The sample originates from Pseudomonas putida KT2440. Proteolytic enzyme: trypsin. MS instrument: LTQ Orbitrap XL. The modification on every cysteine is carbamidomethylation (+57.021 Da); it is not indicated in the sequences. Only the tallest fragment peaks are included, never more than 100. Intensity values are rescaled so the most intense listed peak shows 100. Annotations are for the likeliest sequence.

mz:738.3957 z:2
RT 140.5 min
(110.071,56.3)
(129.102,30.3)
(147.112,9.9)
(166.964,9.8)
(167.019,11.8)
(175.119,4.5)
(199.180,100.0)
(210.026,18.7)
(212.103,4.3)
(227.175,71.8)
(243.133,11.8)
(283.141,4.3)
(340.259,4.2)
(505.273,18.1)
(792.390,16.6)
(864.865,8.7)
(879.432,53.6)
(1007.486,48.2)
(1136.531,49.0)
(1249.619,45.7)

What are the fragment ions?
175.119: y1+ +R; 505.273: y5+; 879.432: y8+ +STW; 1007.486: y9+ +Q; 1136.531: y10+ +E; 1249.619: y11+ +L; 227.175: b2+ +LI; 340.259: b3+ +L; 199.180: a2+; 243.133: internal LE

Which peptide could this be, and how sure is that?
LILEQSTWTAASR
Assignment confidence: secure, 99%

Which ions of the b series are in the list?
b2 and b3.

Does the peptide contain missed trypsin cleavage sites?
No site was missed.

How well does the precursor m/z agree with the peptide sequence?
Compared with the calculated m/z (738.3963), the error amounts to -0.8 ppm.